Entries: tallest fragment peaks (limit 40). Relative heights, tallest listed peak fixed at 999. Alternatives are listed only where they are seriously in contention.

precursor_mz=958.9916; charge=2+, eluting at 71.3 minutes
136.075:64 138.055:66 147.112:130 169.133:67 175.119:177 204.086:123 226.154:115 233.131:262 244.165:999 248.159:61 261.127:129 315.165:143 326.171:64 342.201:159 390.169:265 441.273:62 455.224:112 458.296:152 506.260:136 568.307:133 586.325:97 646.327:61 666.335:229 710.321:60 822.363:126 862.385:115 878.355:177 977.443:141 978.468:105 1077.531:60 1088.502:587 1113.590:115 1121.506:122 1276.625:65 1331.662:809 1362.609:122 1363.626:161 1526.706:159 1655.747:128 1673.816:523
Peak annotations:
y1: 147.112
y2-H2O: 226.154
y2: 244.165
b3: 315.165
b5-H2O: 455.224
y4: 506.260
b6-H2O: 568.307
b6: 586.325
y14²⁺: 666.335
y8: 822.363
y12: 1121.506
y14: 1331.662
b18: 1673.816
Possible identities:
- NSLTGLPIGGGKGGSN(+0.98)FDPK	85%
Molecular formula: C83H133N23O29 | Theoretical neutral mass: 1915.9640 Da | Error: +2.4 ppm | Explained intensity: 50% | Backbone bonds with an ion: 7 of 19 | Precursor neutral mass: 1915.969 Da | Order taken from the database: N1-L3, T4-L6, P7-I8, G9-K12, G13-N16, F17-D18

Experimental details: The proteins were cleaved with trypsin.